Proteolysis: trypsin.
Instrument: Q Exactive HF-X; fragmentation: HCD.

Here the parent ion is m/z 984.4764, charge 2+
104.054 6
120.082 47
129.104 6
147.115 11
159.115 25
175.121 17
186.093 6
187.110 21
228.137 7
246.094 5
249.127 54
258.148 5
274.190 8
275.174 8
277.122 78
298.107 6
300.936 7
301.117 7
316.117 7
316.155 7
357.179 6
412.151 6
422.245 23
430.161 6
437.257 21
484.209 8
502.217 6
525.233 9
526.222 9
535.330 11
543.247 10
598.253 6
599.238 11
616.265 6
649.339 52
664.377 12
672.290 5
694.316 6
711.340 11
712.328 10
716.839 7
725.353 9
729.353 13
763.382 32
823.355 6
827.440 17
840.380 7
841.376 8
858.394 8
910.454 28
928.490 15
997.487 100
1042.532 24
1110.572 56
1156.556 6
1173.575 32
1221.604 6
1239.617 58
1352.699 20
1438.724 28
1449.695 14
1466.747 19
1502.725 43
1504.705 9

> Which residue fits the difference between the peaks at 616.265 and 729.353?
The gap equals 113.088 and corresponds to leucine or isoleucine (L/I), which has a residue mass of 113.084.

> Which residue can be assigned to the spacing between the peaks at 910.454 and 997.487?
Gap: 87.033 | Match: serine (S) | Residue mass: 87.032

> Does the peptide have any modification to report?
No, nothing to report.

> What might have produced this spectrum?
SVEGENLEISFNPDYVR (probable, 90%)

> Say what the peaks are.
120.08 imm F; 159.12 a2; 175.12 y1; 187.11 b2; 228.14 NL internal; 274.19 y2; 298.11 EGE-H2O internal; 301.12 GEN internal; 316.12 EGE internal; 316.16 b3; 357.18 ENL internal; 430.16 EGEN internal; 437.26 y3; 484.21 b5-H2O; 502.22 b5; 598.25 b6-H2O; 599.24 b6-NH3; 616.27 b6; 649.34 y5; 711.34 b7-H2O; 712.33 b7-NH3; 729.35 b7; 763.38 y6; 840.38 b8-H2O; 841.38 b8-NH3; 858.39 b8; 910.45 y7; 997.49 y8; 1110.57 y9; 1221.60 y10-H2O; 1239.62 y10; 1352.70 y11; 1466.75 y12

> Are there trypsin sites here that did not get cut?
No.

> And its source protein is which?
Beta sliding clamp (dnaN, A0AB35FYF8, Leuconostoc gelidum), residues 317 to 333.